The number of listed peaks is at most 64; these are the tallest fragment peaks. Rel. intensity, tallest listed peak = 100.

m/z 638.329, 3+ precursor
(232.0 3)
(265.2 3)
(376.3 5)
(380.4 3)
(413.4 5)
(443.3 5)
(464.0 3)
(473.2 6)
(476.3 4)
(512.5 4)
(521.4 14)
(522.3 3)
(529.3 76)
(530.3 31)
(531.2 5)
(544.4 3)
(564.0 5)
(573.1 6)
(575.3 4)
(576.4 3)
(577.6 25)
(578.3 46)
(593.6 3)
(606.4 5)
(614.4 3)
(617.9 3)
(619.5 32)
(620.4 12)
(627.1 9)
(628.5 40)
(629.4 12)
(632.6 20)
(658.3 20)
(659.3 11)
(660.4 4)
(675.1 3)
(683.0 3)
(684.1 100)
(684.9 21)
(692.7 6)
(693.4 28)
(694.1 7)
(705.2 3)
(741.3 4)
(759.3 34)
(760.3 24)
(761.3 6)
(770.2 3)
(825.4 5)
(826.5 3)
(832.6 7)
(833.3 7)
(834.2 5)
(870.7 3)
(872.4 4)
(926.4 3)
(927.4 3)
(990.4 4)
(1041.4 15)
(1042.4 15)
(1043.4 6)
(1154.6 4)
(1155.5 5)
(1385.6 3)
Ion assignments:
- y2+, 232.0
- y5+, 529.3
- y5++, 265.2
- y6+, 658.3
- y7+, 759.3
- y7++, 380.4
- y8+, 872.4
- b2+, 476.3
- b4+, 825.4
- b5+, 926.4
- b6+, 1041.4
- b6++, 521.4
- b7+, 1154.6
- b7++, 577.6
- b8++, 628.5
- b8-H2O++, 619.5
- b9-H2O++, 684.1
- precursor-H2O+++, 632.6
- y5+ 13C, 530.3
- y6+ 13C, 659.3
- b4+ 13C, 826.5
Best match: [TMT6plex]-M[Oxidation]VYWTDITEPSIGR (99%)
Mods: a TMT 6/10/11-plex tag on the N-terminus and oxidation on M1
Chemical formula: C83[13C]4H134N19[15N]O26S
Bonds covered: 8 of 13
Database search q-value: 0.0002
Protein: Nidogen-1 (NID1, P14543)
Position in protein: 991-1004
Taxon: Homo sapiens
Measured neutral mass: 1911.965 Da
Residues the ladder does not order: M1-V2, Y3-W4, P10-I12, G13-R14

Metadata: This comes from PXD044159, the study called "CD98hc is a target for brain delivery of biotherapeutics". The sample originates from Homo sapiens. The proteins underwent trypsin digestion. How were the spectra acquired? On Orbitrap Fusion, using CID. Low-resolution MS/MS; allow 0.5 m/z on fragment masses.